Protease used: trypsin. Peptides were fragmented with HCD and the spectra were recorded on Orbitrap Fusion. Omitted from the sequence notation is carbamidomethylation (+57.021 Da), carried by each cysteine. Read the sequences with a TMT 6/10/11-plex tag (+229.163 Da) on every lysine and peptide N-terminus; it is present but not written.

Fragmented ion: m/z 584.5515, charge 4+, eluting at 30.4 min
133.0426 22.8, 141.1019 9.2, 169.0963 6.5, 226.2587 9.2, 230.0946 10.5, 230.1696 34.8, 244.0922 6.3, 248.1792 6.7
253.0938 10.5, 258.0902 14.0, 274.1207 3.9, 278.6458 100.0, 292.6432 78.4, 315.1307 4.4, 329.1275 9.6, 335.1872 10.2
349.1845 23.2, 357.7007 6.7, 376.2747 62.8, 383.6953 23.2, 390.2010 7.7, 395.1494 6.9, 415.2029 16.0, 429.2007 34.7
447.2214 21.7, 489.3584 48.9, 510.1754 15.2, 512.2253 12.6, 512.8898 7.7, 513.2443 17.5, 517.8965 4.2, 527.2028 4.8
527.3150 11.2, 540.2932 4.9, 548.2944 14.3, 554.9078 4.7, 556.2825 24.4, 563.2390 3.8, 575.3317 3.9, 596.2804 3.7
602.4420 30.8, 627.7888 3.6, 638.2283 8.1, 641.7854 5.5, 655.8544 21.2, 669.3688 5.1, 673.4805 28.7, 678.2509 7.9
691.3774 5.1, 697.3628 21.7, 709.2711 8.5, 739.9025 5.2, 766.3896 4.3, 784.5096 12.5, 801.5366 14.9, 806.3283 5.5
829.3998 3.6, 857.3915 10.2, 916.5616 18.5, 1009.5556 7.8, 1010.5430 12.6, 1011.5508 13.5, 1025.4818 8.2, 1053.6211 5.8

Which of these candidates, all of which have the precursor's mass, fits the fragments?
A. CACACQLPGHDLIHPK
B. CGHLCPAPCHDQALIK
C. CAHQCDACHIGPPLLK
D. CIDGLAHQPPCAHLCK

The answer is B, CGHLCPAPCHDQALIK.

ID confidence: 0.99
Assigned peaks: imm C(cam) 133.0426; internal-PA-CO 141.1019; internal-PA 169.0963; internal-CP-CO 230.0946; intact tag 230.1696; internal-DQ 244.0922; internal-HD 253.0938; internal-CP 258.0902; internal-LC 274.1207; b3++ 292.6432; internal-DQA 315.1307; internal-CPA 329.1275; b4++ 349.1845; y1+ 376.2747; b1+ 390.2010; internal-PCH 395.1494; b5++ 429.2007; b2+ 447.2214; y2+ 489.3584; internal-PCHD 510.1754; b11+++ 512.2253; b7++ 513.2443; y7++ 527.3150; b12+++ 554.9078; a3+ 556.2825; internal-PAPCH 563.2390; y3+ 602.4420; b9++ 641.7854; y9++ 655.8544; a4+ 669.3688; y4+ 673.4805; y10++ 691.3774; b4+ 697.3628; internal-PCHDQA 709.2711; y11++ 739.9025; y5-NH3+ 784.5096; y5+ 801.5366; a5+ 829.3998; b5+ 857.3915; y6+ 916.5616; b7+ 1025.4818; y7+ 1053.6211